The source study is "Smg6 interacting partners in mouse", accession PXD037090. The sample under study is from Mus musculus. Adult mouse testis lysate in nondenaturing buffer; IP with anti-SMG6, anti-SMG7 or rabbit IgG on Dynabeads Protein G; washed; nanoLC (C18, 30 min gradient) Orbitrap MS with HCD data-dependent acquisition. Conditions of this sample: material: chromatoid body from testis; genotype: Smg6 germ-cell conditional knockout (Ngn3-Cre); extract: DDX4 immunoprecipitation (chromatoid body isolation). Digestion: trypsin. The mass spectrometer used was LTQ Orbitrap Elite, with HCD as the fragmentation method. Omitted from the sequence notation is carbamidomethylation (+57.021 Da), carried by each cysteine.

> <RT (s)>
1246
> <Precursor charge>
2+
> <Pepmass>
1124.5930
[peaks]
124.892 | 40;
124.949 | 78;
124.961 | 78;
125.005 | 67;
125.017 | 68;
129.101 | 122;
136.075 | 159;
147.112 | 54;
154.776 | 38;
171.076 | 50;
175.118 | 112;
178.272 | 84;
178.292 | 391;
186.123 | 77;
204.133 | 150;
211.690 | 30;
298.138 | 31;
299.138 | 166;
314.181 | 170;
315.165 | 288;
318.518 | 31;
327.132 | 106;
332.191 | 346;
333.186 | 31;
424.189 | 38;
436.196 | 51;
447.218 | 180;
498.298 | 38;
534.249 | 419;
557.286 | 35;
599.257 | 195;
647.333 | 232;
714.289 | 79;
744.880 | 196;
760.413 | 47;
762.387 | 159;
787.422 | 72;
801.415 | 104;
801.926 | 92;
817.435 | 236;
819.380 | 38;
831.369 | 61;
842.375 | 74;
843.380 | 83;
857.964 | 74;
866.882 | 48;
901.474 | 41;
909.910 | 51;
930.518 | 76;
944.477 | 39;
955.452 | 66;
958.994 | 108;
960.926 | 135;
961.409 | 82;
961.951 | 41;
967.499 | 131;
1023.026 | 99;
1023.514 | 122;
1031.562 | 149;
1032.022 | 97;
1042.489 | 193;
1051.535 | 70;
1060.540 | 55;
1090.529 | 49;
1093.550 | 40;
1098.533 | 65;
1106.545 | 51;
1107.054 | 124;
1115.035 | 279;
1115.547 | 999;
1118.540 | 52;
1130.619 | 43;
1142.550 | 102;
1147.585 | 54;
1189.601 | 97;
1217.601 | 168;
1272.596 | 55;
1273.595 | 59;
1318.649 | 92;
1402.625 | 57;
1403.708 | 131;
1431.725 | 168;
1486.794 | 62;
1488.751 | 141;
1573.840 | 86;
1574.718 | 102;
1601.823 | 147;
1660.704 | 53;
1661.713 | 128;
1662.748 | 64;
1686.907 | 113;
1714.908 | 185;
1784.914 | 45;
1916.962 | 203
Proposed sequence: GKEFSGRPQMVTLGLLSDQGK
ID confidence: 99%
Other candidates: n/a
Mods: none
Elemental formula: C97H162N28O31S
Bonds covered: 14 of 20
Precursor neutral mass: 2247.171 Da
Peak annotations:
147.112,y1
204.133,y2
332.191,y3
447.218,y4
534.249,y5
647.333,y6
760.413,y7
817.435,y8
930.518,y9
1031.562,y10
1130.619,y11
1486.794,y14
967.499,y18^2
1032.022,y19^2
186.123,b2
315.165,b3
762.387,b7
1118.540,b10
1217.601,b11
1318.649,b12
1431.725,b13
1488.751,b14
744.880,b14^2
1601.823,b15
801.415,b15^2
1714.908,b16
857.964,b16^2
901.474,b17^2
1916.962,b18
958.994,b18^2
1023.026,b19^2
1051.535,b20^2
129.101,y1-18
314.181,y3-18
1023.514,y19-17^2
298.138,b3-17
1784.914,b17-17
1189.601,a11
1573.840,a15
Probably co-isolated: YYTSASGDEMVSLKDYCTR/2 at m/z 1123.49, with y1 175.118, b2 327.132, y3 436.196, y4 599.257, y6 842.375, y8 1042.489, y10 1272.596